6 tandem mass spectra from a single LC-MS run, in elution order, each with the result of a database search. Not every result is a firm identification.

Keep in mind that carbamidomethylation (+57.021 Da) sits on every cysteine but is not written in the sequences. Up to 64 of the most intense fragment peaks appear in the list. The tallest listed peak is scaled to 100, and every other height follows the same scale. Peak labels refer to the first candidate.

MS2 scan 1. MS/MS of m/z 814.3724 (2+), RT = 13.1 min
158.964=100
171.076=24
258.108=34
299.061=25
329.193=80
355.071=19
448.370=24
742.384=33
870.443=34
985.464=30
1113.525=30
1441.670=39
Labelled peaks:
mz,ion
329.193,y3
742.384,y7
870.443,y9
985.464,y10
1113.525,y12
1441.670,y16
171.076,internal P(ox)G
258.108,internal P(ox)GS
Call: GEP(ox)GSAGADGAP(ox)GKDGPR - very low, 35%; none of these - moderate, 65%

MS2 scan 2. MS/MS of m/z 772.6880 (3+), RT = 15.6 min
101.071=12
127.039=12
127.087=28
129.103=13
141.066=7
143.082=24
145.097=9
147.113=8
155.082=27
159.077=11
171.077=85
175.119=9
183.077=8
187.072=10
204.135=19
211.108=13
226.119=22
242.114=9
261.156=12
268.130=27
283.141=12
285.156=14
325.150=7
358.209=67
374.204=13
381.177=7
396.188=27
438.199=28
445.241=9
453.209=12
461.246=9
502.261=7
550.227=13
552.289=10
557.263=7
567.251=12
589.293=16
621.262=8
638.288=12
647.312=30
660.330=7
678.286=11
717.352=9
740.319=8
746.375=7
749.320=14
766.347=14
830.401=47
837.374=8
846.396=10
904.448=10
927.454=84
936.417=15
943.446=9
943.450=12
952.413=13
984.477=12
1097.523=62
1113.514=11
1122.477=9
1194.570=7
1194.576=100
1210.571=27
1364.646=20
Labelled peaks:
mz,ion
147.113,y1
204.135,y2
261.156,y3
358.209,y4
445.241,y5
502.261,y6
589.293,y7
660.330,y8
717.352,y9
830.401,y10
927.454,y11
984.477,y12
1097.523,y13
1194.576,y14
1364.646,y16
187.072,b2
952.413,b11
1122.477,b13
129.103,y1-H2O
621.262,b7-H2O
159.077,a2
127.087,internal GP-CO
143.082,internal P(ox)G-CO
155.082,internal GP
171.077,internal P(ox)G
211.108,internal PP(ox)
226.119,internal PQ
242.114,internal GAP(ox)
268.130,internal P(ox)GP
283.141,internal GPQ
325.150,internal GPP(ox)G
381.177,internal P(ox)GPP(ox)
396.188,internal P(ox)GPQ
438.199,internal P(ox)GPP(ox)G
453.209,internal P(ox)GPQG
567.251,internal P(ox)GPQGN
101.071,imm(Q)
Call: GEP(ox)GPQGNAGAP(ox)GPP(ox)GPP(ox)GASGSPGGK - moderate, 65%; none of these - very low, 35%

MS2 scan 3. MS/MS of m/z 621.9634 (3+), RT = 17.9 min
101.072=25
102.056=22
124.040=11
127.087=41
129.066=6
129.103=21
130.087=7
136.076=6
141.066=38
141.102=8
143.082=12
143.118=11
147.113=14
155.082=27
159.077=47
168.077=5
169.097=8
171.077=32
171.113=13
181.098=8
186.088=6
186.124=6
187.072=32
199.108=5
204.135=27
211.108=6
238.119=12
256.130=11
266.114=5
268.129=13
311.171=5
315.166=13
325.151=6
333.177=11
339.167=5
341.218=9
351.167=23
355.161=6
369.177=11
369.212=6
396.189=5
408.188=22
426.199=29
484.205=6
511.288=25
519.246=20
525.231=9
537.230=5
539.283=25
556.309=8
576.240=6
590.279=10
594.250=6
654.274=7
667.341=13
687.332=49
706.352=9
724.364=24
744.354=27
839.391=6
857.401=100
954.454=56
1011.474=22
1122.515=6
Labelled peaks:
mz,ion
147.113,y1
204.135,y2
333.177,y3
519.246,y5
590.279,y6
687.332,y7
744.354,y8
857.401,y9
954.454,y10
1011.474,y11
187.072,b2
129.103,y1-H2O
130.087,y1-NH3
186.124,y2-H2O
315.166,y3-H2O
1122.515,y12-NH3
537.230,b6-H2O
594.250,b7-H2O
159.077,a2
127.087,internal GP-CO
129.066,internal AG
141.102,internal PA-CO
143.082,internal P(ox)G-CO
143.118,internal GI-CO
155.082,internal GP
169.097,internal PA
171.077,internal P(ox)G
171.113,internal GI
181.098,internal PT-H2O
186.088,internal QG
199.108,internal PT
211.108,internal PP(ox)
238.119,internal GPT-H2O
256.130,internal GPT
268.129,internal P(ox)GP
325.151,internal GPP(ox)G
339.167,internal P(ox)GPA
355.161,internal PAGE
369.177,internal P(ox)GPT
369.212,internal PTGI
396.189,internal QGPP(ox)
426.199,internal P(ox)GPTG
484.205,internal PAGEE
525.231,internal P(ox)GPAGE
539.283,internal P(ox)GPTGI
101.072,imm(Q)
102.056,imm(E)
Call: GEP(ox)GPTGIQGPP(ox)GPAGEEGK - low, 60%; GEPGP(ox)TGIQGPP(ox)GPAGEEGK - very low, 10%; none of these - very low, 30%
Same sequence; the site is what is uncertain.

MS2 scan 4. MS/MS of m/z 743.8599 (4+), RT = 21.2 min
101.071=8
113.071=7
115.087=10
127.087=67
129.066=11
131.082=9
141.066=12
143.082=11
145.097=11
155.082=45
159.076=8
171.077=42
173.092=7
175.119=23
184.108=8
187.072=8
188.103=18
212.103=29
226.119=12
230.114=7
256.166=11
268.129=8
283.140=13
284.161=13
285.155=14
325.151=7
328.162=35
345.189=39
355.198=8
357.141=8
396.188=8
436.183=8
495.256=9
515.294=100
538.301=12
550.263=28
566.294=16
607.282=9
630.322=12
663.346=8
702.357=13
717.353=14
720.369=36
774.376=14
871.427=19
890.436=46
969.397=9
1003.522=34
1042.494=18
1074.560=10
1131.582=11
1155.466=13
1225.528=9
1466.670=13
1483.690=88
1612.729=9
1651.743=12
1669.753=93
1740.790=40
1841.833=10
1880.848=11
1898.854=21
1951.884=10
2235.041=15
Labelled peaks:
mz,ion
175.119,y1
345.189,y3
515.294,y5
630.322,y6
717.353,y7
774.376,y8
871.427,y9
1042.494,y11
1483.690,y15
1612.729,y16
1669.753,y17
1740.790,y18
1841.833,y19
1898.854,y20
155.082,b2
268.129,b3
325.151,b4
550.263,b6
607.282,b7
720.369,b8
890.436,b10
1003.522,b11
1074.560,b12
1131.582,b13
328.162,y3-NH3
1466.670,y15-NH3
1651.743,y17-H2O
1880.848,y20-H2O
1951.884,y21-H2O
2235.041,y24-H2O
702.357,b8-H2O
127.087,a2
129.066,internal AG
131.082,internal GT-CO
141.066,internal GT-H2O
143.082,internal P(ox)G-CO
145.097,internal TA-CO
159.076,internal GT
171.077,internal P(ox)G
173.092,internal TA
184.108,internal NP-CO
187.072,internal GE
212.103,internal NP
226.119,internal PQ
230.114,internal AGT
283.140,internal GPQ
284.161,internal GLP(ox)
355.198,internal P(ox)GLA
357.141,internal GEP(ox)G
396.188,internal P(ox)GPQ
566.294,internal P(ox)GPQGL
101.071,imm(Q)
Call: GPP(ox)GPQGLP(ox)GLAGTAGEP(ox)GRDGNPGSDGLP(ox)GR - moderate, 65%; none of these - very low, 35%

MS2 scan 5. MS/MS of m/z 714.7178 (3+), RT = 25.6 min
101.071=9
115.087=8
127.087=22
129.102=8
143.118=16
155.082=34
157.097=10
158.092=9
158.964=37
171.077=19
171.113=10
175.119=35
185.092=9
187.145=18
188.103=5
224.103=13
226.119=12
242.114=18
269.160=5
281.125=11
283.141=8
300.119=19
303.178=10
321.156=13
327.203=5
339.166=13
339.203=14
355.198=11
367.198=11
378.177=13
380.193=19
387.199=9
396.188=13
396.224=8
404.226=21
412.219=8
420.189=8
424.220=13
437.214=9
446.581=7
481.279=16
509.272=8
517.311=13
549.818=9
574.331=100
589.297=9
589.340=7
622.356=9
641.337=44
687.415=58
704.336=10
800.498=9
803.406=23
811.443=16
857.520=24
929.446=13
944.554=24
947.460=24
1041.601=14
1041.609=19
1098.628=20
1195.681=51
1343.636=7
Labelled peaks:
mz,ion
175.119,y1
303.178,y3
404.226,y4
517.311,y5
574.331,y6
687.415,y7
800.498,y8
857.520,y9
944.554,y10
1041.609,y11
1098.628,y12
549.818,y12^2+
1195.681,y13
242.114,b3
396.188,b5
947.460,b11
158.092,y1-NH3
387.199,y4-NH3
589.340,y13-H2O^2+
224.103,b3-H2O
281.125,b4-H2O
378.177,b5-H2O
929.446,b11-H2O
127.087,internal PG-CO
129.102,internal GV-CO
143.118,internal GL-CO
155.082,internal PG
157.097,internal GV
171.077,internal P(ox)G
171.113,internal GL
185.092,internal SP
226.119,internal PQ
283.141,internal GPQ
339.166,internal SPGP
355.198,internal PSGL
367.198,internal PP(ox)GV
380.193,internal PGPQ
424.220,internal P(ox)GVPG
437.214,internal PGPQG
509.272,internal PGPSGL
101.071,imm(Q)
Call: GSPGPQGPP(ox)GVPGPSGLIGITGAR - moderate, 65%; none of these - very low, 35%

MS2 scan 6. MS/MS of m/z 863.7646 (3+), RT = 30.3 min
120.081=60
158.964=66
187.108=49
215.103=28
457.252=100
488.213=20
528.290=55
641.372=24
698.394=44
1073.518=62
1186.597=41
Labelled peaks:
mz,ion
457.252,y4
528.290,y5
641.372,y6
698.394,y7
1073.518,y10
1186.597,y11
215.103,b2
488.213,b5-H2O
187.108,a2
120.081,imm(F)
Call: DVFGSIAGSDQLNVISCQGLAPQGR - high, 90%

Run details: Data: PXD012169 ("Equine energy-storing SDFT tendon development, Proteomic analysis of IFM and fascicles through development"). The sample comes from Equus caballus. Sample conditions: material: superficial digital flexor tendon interfascicular matrix; time: 1-2 years. Peptides were produced with trypsin as the protease. Instrument of acquisition: Q Exactive.